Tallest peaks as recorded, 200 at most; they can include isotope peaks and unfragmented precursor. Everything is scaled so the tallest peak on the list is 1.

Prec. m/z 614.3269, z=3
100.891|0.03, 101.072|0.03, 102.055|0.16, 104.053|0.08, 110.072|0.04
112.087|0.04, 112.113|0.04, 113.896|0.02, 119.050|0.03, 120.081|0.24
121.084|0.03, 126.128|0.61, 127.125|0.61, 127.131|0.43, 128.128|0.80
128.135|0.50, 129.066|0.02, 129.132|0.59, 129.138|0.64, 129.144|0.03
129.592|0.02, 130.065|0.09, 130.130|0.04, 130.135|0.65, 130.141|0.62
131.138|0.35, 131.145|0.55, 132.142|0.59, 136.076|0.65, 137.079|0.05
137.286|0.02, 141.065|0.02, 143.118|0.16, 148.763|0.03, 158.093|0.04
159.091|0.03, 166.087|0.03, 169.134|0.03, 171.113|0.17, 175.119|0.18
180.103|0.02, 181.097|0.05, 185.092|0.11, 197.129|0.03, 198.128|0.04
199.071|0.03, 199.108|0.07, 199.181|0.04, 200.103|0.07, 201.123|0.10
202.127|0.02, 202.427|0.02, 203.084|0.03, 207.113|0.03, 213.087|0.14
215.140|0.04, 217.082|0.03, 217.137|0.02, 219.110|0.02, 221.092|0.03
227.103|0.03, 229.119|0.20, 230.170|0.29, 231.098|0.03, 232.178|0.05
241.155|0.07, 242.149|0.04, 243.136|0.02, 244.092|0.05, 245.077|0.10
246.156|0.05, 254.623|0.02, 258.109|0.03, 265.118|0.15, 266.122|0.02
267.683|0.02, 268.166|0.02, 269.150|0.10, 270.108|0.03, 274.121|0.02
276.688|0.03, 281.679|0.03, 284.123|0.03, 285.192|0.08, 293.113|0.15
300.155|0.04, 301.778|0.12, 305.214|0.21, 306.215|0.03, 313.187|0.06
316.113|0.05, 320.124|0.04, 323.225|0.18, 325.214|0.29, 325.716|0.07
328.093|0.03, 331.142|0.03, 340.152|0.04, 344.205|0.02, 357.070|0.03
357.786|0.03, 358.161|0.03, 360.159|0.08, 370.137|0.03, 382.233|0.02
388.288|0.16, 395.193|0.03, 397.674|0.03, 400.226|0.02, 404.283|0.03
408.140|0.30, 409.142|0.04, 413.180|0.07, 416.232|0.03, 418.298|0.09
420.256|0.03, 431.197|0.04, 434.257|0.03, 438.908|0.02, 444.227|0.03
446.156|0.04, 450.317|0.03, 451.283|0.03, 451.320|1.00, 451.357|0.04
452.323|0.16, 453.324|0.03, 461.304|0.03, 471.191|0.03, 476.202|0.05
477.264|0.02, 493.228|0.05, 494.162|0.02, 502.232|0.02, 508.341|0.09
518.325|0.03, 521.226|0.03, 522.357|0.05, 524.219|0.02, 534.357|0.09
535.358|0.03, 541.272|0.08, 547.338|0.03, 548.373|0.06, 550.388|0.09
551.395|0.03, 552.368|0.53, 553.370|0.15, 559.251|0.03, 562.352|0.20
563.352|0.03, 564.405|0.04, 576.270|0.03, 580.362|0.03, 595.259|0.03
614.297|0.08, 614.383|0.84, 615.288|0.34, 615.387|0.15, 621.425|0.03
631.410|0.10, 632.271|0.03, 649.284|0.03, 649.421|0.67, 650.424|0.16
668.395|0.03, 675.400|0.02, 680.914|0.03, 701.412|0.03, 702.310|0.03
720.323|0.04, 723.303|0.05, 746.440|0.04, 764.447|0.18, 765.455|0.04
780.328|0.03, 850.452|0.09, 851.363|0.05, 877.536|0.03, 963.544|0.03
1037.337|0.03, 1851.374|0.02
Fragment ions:
451.320,y1
128.128,reporter ion
649.421,y3
130.135,reporter ion
136.076,imm Y
129.138,reporter ion
130.141,reporter ion
127.125,reporter ion
126.128,reporter ion
129.132,reporter ion
132.142,reporter ion
131.145,reporter ion
552.368,y2
128.135,reporter ion
127.131,reporter ion
131.138,reporter ion
408.140,b3
325.214,y3++
305.214,whole tag
229.119,internal-DL
764.447,y4
171.113,internal-GI
452.323,y1 isotope
102.055,imm E
143.118,internal-GI-CO
650.424,y3 isotope
265.118,a2
553.370,y2 isotope
293.113,b2
213.087,internal-DP
185.092,internal-DP-CO
201.123,internal-DL-CO
631.410,y3-H2O
245.077,internal-ED
534.357,y2-H2O
104.053,imm M
360.159,internal-DLM
200.103,internal-AAG
199.108,internal-PT
325.716,y3++ isotope
313.187,internal-AAGI
493.228,a4
723.303,b6
181.097,internal-PT-H2O
137.079,imm Y isotope
851.363,b8
242.149,internal-AGI
746.440,y4-H2O
340.152,internal-EDL-H2O
765.455,y4 isotope
409.142,b3 isotope
130.130,reporter ion
431.197,internal-DLMA
129.144,reporter ion
101.072,internal-AG-CO
521.226,b4
453.324,y1 2nd isotope
877.536,y5
331.142,internal-MAAG
358.161,internal-EDL
203.084,internal-MA
217.082,internal-ED-CO
276.688,y2++
306.215,whole tag isotope
535.358,y2-H2O isotope
267.683,y2-H2O++
129.066,internal-AG
266.122,a2 isotope
274.121,internal-MAA
202.127,internal-DL-CO isotope
Hits:
1) YEDLMAAGIIDPTK[+304.2071] (99%)
Mods: a TMTpro tag on K14; Elemental formula: C76[13C]7H134N16[15N]2O26S; Error: -1.3 ppm; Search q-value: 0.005

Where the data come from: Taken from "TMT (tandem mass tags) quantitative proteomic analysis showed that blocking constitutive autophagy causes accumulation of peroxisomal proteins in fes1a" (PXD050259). The sample was taken from Arabidopsis thaliana. Sample conditions: material: seedlings; medium: MS solid medium. The proteins underwent trypsin digestion. The instrument was Q Exactive HF, and the fragmentation method was HCD.